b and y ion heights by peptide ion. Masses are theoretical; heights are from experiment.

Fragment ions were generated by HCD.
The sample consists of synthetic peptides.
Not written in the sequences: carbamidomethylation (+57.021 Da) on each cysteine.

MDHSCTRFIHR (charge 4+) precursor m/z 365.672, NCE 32
156.59		6 = y2^2+
175.12		85 = y1
213.13		1 = y3^2+
247.07		2 = b2
286.67		1 = y4^2+
312.18		38 = y2
359.52		2 = y8^3+
364.72		3 = y5^2+
384.13		2 = b3
405.21		23 = y9^3+
415.24		20 = y6^2+
425.26		12 = y3
443.55		8 = y10^3+
444.68		3 = b7^2+
495.26		27 = y7^2+
538.77		100 = y8^2+
572.33		17 = y4
607.30		3 = y9^2+

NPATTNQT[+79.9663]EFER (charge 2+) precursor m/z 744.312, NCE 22
175.12		11 = y1
212.10		39 = b2
283.14		31 = b3
304.16		10 = y2
384.19		34 = b4
451.23		17 = y3
485.24		11 = b5
580.27		15 = y4
599.28		8 = b6
603.25		5 = y9^2+
638.76		27 = y10^2+
687.29		100 = y11^2+
761.29		10 = y5
889.35		10 = y6
1003.39		31 = y7
1037.39		8 = b9
1104.44		49 = y8
1205.48		66 = y9
1276.52		11 = y10
1313.50		6 = b11

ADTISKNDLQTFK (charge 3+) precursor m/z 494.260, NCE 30
147.11		30 = y1
187.07		46 = b2
288.12		18 = b3
294.18		18 = y2
395.23		22 = y3
497.27		20 = y8^2+
523.29		27 = y4
540.79		100 = y9^2+
597.33		39 = y10^2+
636.37		17 = y5
647.85		86 = y11^2+
705.37		43 = y12^2+
751.40		10 = y6
845.40		10 = b8
865.44		44 = y7
993.54		7 = y8
1080.57		35 = y9

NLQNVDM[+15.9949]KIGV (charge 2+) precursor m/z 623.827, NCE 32
118.09		14 = y1
175.11		54 = y2
228.13		100 = b2
288.19		11 = y3
339.68		2 = y6^2+
356.19		98 = b3
416.29		57 = y4
446.23		5 = y8^2+
470.24		38 = b4
480.23		8 = b8^2+
510.26		12 = y9^2+
563.32		56 = y5
566.81		3 = y10^2+
569.30		34 = b5
678.35		83 = y6
684.33		8 = b6
777.42		38 = y7
831.37		14 = b7
891.46		72 = y8
959.46		15 = b8
1019.52		26 = y9
1072.55		6 = b9
1129.57		3 = b10